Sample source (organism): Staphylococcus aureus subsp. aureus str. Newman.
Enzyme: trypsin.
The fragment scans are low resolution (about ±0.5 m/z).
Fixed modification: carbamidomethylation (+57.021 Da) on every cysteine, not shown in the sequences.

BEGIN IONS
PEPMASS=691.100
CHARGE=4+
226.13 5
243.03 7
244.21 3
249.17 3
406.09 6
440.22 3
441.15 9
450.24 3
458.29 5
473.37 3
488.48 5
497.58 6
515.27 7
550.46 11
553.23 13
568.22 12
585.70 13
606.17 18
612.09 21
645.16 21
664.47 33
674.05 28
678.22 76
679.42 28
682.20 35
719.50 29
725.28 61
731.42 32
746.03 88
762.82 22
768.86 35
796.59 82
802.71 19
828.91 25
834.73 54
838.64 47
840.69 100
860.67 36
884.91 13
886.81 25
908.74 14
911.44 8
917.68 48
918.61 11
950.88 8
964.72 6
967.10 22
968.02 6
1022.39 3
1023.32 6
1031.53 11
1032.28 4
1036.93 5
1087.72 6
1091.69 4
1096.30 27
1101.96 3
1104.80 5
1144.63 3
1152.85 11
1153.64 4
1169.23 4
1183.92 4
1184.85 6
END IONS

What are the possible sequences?
NQNTIEEVNQTYIDAHNIDVVR(+10)R(+10)
Certainty: confident, 99%

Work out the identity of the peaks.
840.69 -> y21+++ | 746.03 -> y12++ | 796.59 -> y13++ | 917.68 -> y15++ | 860.67 -> y14++ | 768.86 -> y19+++ | 664.47 -> y5+ or y11++ | 731.42 -> y18+++ | 1096.30 -> y18++ | 967.10 -> y16++ | 612.09 -> y15+++ | 645.16 -> y16+++ | 802.71 -> y20+++ | 553.23 -> b5-H2O+ | 1152.85 -> y19++ | 550.46 -> y9++ | 1031.53 -> y17++ | 441.15 -> b4-NH3+ | 911.44 -> b8-NH3+ | 243.03 -> b2+ | 458.29 -> b4+ | 450.24 -> y3+ | 440.22 -> b4-H2O+

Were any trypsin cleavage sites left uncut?
None were missed.

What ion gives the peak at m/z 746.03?
m/z 746.03 represents y12++, namely the last 12 residues (YIDAHNIDVVRR), charge 2+.